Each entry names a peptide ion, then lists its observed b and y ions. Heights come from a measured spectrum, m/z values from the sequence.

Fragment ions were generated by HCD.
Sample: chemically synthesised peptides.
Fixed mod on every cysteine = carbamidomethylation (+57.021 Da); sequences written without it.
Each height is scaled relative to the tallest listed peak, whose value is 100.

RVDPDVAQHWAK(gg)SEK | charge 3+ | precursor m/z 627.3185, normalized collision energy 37
(583.283 : 100) <b5>
(371.204 : 98) <b3>
(881.448 : 73) <b8>
(682.352 : 44) <b6>
(753.389 : 42) <b7>
(862.442 : 39) <y6>
(147.113 : 38) <y1>
(676.362 : 37) <y5>
(500.254 : 22) <y7^2>
(605.325 : 22) <y4>
(999.501 : 21) <y7>
(1018.506 : 18) <b9>
(363.187 : 17) <y3>
(509.757 : 15) <b9^2>
(638.315 : 10) <b11^2>
(755.376 : 9) <y12^2>
(276.155 : 8) <y2>
(468.257 : 6) <b4>
(602.797 : 6) <b10^2>
(341.680 : 5) <b6^2>

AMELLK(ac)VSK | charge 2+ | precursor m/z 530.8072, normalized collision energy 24
(858.529 : 100) <y7>
(203.085 : 44) <b2>
(729.487 : 41) <y6>
(616.403 : 34) <y5>
(503.319 : 22) <y4>
(332.127 : 21) <b3>
(495.289 : 15) <y8^2>
(445.212 : 12) <b4>
(234.145 : 11) <y2>
(333.213 : 9) <y3>
(147.113 : 6) <y1>
(429.768 : 6) <y7^2>
(558.296 : 5) <b5>
(827.470 : 5) <b7>
(728.401 : 4) <b6>
(914.502 : 2) <b8>

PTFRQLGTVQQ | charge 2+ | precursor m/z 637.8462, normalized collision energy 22
(564.812 : 100) <b10^2>
(1000.557 : 96) <b9>
(1128.616 : 49) <b10>
(275.135 : 47) <y2>
(147.076 : 41) <y1>
(743.420 : 32) <b6>
(901.489 : 26) <b8>
(532.273 : 15) <y5>
(374.203 : 12) <y3>
(500.782 : 12) <b9^2>
(800.441 : 10) <b7>
(630.336 : 9) <b5>
(451.248 : 7) <b8^2>
(1076.585 : 7) <y9>
(199.108 : 5) <b2>
(645.357 : 5) <y6>
(475.251 : 4) <y4>
(502.277 : 4) <b4>
(929.516 : 3) <y8>
(1177.632 : 3) <y10>
(773.415 : 2) <y7>
(538.796 : 1) <y9^2>

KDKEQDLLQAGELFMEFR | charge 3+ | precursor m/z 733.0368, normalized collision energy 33
(729.339 : 100) <y5>
(1028.487 : 83) <y8>
(175.119 : 70) <y1>
(1099.524 : 65) <y9>
(842.423 : 59) <y6>
(322.187 : 44) <y2>
(582.270 : 44) <y4>
(857.436 : 39) <b7>
(970.520 : 33) <b8>
(451.230 : 28) <y3>
(1227.583 : 22) <y10>
(429.222 : 21) <b7^2>
(727.379 : 19) <y12^2>
(549.793 : 17) <b9^2>
(744.352 : 14) <b6>
(372.680 : 13) <b6^2>
(629.325 : 11) <b5>
(678.344 : 11) <b12^2>
(244.129 : 9) <b2>
(485.764 : 9) <b8^2>
(585.312 : 9) <b10^2>
(372.224 : 8) <b3>
(226.119 : 7) <y3^2>
(421.715 : 5) <y6^2>

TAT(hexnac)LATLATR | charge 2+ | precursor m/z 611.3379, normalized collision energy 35
(632.373 : 100) <y6>
(561.336 : 51) <y5>
(745.457 : 48) <y7>
(173.092 : 32) <b2>
(175.119 : 27) <y1>
(460.288 : 19) <y4>
(347.204 : 15) <y3>
(276.167 : 7) <y2>

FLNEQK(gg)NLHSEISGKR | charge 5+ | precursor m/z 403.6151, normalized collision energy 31
(447.267 : 100) <y4>
(457.246 : 69) <y8^2>
(776.426 : 69) <y7>
(570.810 : 41) <y10^2>
(175.119 : 39) <y1>
(560.352 : 39) <y5>
(360.235 : 37) <y3>
(388.717 : 37) <y7^2>
(261.160 : 24) <b2>
(689.394 : 22) <y6>
(547.289 : 18) <y13^3>
(691.879 : 18) <y11^2>
(280.679 : 17) <y5^2>
(375.203 : 17) <b3>
(513.788 : 17) <y9^2>
(224.137 : 16) <y4^2>
(913.485 : 15) <y8>
(305.167 : 14) <y8^3>
(380.876 : 11) <y10^3>
(551.288 : 8) <b8^2>
(303.214 : 6) <y2>
(585.303 : 6) <y14^3>
(755.908 : 6) <y12^2>
(180.621 : 5) <y3^2>
(523.267 : 5) <b12^3>
(345.201 : 4) <y6^2>
(461.588 : 4) <y11^3>
(820.429 : 4) <y13^2>
(342.861 : 3) <y9^3>

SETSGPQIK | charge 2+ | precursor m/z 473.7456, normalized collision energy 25
(730.409 : 100) <y7>
(217.082 : 70) <b2>
(629.362 : 35) <y6>
(542.330 : 23) <y5>
(147.113 : 18) <y1>
(318.130 : 12) <b3>
(365.708 : 12) <y7^2>
(485.308 : 9) <y4>
(260.197 : 8) <y2>
(800.378 : 4) <b8>
(687.294 : 2) <b7>
(315.184 : 1) <y6^2>
(405.162 : 1) <b4>
(430.230 : 1) <y8^2>
(859.452 : 1) <y8>

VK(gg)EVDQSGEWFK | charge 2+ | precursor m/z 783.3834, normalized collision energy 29
(1224.553 : 100) <y10>
(1095.510 : 56) <y9>
(996.442 : 51) <y8>
(733.849 : 46) <y11^2>
(471.256 : 29) <b3>
(342.214 : 23) <b2>
(480.261 : 23) <y3>
(881.415 : 23) <y7>
(753.357 : 22) <y6>
(294.181 : 21) <y2>
(666.325 : 15) <y5>
(147.113 : 12) <y1>
(1086.506 : 11) <b9>
(570.325 : 10) <b4>
(685.352 : 5) <b5>
(609.303 : 4) <y4>
(813.410 : 4) <b6>
(1272.585 : 4) <b10>
(900.442 : 3) <b7>

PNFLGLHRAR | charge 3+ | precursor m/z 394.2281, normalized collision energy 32
(542.312 : 100) <y9^2>
(485.291 : 57) <y8^2>
(355.214 : 42) <y6^2>
(175.119 : 36) <y1>
(411.756 : 33) <y7^2>
(212.103 : 21) <b2>
(709.422 : 14) <y6>
(246.156 : 9) <y2>
(270.162 : 6) <y4^2>
(539.316 : 6) <y4>
(326.704 : 5) <y5^2>
(822.506 : 5) <y7>
(359.171 : 3) <b3>
(468.264 : 3) <b8^2>
(652.400 : 2) <y5>

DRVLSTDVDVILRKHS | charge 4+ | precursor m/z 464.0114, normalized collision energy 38
(484.288 : 100) <b4>
(371.204 : 90) <y3>
(272.135 : 65) <b2>
(753.473 : 43) <y6>
(640.389 : 42) <y5>
(571.320 : 33) <b5>
(243.109 : 32) <y2>
(967.568 : 24) <y8>
(787.394 : 23) <b7>
(426.774 : 19) <y7^2>
(852.541 : 15) <y7>
(377.240 : 14) <y6^2>
(527.305 : 14) <y4>
(533.822 : 14) <y9^2>
(591.336 : 13) <y10^2>
(106.050 : 7) <y1>
(672.367 : 7) <b6>
(286.164 : 5) <b5^2>
(641.859 : 4) <y11^2>
(1066.637 : 4) <y9>
(685.375 : 3) <y12^2>
(320.698 : 2) <y5^2>
(583.332 : 1) <b15^3>
(1181.664 : 1) <y10>

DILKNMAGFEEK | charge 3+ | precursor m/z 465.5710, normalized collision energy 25
(583.797 : 100) <y10^2>
(609.288 : 99) <y5>
(229.118 : 27) <b2>
(715.381 : 26) <b6>
(680.325 : 25) <y6>
(925.408 : 24) <y8>
(527.255 : 19) <y9^2>
(584.340 : 18) <b5>
(147.113 : 16) <y1>
(276.155 : 11) <y2>
(552.266 : 9) <y4>
(560.279 : 9) <b10^2>
(405.198 : 8) <y3>
(470.297 : 7) <b4>
(811.365 : 5) <y7>
(305.148 : 4) <y5^2>
(276.637 : 3) <y4^2>
(342.202 : 3) <b3>
(340.666 : 2) <y6^2>
(358.194 : 2) <b6^2>
(843.439 : 2) <b8>
(393.713 : 1) <b7^2>
(786.418 : 1) <b7>